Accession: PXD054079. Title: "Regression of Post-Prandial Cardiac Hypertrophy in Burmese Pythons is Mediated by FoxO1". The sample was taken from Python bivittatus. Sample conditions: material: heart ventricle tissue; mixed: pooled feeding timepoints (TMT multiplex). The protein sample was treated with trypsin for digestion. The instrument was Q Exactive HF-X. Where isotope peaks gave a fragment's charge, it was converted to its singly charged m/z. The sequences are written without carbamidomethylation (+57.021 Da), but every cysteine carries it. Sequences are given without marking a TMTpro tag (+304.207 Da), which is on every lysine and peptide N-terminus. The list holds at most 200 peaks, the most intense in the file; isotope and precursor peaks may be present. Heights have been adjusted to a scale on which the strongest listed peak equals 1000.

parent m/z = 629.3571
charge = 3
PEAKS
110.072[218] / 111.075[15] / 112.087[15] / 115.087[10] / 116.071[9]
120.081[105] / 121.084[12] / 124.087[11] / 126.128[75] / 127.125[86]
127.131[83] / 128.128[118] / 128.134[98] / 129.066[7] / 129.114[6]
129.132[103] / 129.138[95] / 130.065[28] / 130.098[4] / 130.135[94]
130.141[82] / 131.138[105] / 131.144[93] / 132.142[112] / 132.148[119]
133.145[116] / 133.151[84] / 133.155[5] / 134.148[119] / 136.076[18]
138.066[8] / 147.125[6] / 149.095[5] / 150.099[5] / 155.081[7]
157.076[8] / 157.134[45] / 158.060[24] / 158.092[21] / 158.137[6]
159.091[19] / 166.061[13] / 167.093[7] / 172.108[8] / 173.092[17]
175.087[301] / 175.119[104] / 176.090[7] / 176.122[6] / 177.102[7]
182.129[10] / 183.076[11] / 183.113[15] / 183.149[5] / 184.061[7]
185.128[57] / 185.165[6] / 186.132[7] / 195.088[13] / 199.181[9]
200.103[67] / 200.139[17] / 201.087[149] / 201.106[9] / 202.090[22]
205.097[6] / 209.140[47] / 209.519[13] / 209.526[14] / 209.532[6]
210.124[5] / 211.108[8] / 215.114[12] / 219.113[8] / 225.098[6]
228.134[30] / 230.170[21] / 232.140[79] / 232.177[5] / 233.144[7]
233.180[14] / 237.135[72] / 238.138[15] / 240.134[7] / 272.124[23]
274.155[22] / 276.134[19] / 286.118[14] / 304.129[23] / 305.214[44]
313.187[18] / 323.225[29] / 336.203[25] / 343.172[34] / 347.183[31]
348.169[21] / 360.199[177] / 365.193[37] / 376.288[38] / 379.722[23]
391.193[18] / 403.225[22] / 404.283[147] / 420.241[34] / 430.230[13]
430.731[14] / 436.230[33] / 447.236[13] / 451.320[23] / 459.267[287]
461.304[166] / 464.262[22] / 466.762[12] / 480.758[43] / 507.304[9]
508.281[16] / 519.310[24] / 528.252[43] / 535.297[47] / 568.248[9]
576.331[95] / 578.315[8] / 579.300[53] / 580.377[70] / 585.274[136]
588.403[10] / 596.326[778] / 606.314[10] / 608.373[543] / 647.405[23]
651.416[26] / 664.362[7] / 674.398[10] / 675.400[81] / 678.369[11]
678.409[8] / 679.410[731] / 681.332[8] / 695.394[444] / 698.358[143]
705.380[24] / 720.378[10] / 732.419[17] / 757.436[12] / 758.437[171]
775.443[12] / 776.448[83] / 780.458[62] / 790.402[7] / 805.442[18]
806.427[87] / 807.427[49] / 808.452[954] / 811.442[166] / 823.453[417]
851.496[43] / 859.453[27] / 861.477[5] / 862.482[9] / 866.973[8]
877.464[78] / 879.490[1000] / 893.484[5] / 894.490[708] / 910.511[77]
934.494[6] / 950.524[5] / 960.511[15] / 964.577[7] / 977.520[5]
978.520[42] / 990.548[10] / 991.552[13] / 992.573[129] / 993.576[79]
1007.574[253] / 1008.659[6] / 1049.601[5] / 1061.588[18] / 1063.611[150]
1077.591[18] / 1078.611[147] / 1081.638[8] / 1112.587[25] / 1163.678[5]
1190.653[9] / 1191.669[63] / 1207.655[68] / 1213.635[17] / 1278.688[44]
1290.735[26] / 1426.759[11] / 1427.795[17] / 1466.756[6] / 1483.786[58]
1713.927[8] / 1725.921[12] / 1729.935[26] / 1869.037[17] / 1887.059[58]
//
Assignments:
y(1) +R 175.119
y(2) +G 232.140
y(3) +Q 360.199
y(4) +V 459.267
y(5) +H 596.326
y(6) +V 695.394
y(7) +Q 823.453
y(8) +A 894.490
y(9) +L 1007.574
y(10) +A 1078.611
y(11) +E 1207.655
y(12) +A 1278.688
b(1) +V 404.283
b(2) +G 461.304
b(3) +F 608.373
b(4) +A 679.410
b(5) +E 808.452
b(6) +A 879.490
b(7) +L 992.573
b(8) +A 1063.611
b(9) +Q 1191.669
b(10) +V 1290.735
b(11) +H 1427.795
y(1)-NH3 158.092
y(2)-NH3 215.114
y(3)-NH3 343.172
y(5)-NH3 579.300
y(6)-NH3 678.369
y(7)-NH3 806.427
y(8)-NH3 877.464
y(9)-NH3 990.548
y(10)-NH3 1061.588
b(6)-H2O 861.477
a(1) 376.288
a(3) 580.377
a(4) 651.416
a(5) 780.458
a(6) 851.496
a(7) 964.577
a(9) 1163.678
internal AL-CO 157.134
internal AQ-CO 172.108
internal AE-CO 173.092
internal GF-CO 177.102
internal AE-H2O 183.076
internal AL 185.128
internal AQ 200.103
internal QV-CO 200.139
internal AE 201.087
internal GF 205.097
internal VH-CO 209.140
internal FA 219.113
internal QV 228.134
internal VH 237.135
internal AEA 272.124
internal GFA 276.134
internal LAQ 313.187
internal VHV 336.203
internal QVH 365.193
internal AQVH 436.230
internal QVHV 464.262
imm(H) 110.072
imm(R-NH3) 112.087
imm(F) 120.081
imm(R) 129.114
whole tag 305.214
reporter ion 126.128
reporter ion 127.125
reporter ion 127.131
reporter ion 128.128
reporter ion 128.134
reporter ion 129.132
reporter ion 129.138
reporter ion 130.135
reporter ion 130.141
reporter ion 131.138
reporter ion 131.144
reporter ion 132.142
reporter ion 132.148
reporter ion 133.145
reporter ion 133.151
reporter ion 133.155
reporter ion 134.148
imm(H) 13C 111.075
imm(F) 13C 121.084
internal AL-CO 13C 158.137
y(1) 13C 176.122
internal AL 13C 186.132
internal AQ 13C 201.106
internal AE 13C 202.090
y(2) 13C 233.144
internal VH 13C 238.138
y(7)-NH3 13C 807.427
b(7) 13C 993.576
First choice: VGFAEALAQVHVQGR [confident]
Modified residues: only the fixed ones
Formula: C78[13C]7H137N23[15N]2O23
Theoretical neutral mass: 1885.0495 Da
Share of listed intensity explained: 80%
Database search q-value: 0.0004
Protein: Basement membrane-specific heparan sulfate proteoglycan core protein (HSPG2, A0A9F5JAX4)
Position in protein: 3480-3494
Observed mass: 1885.049 Da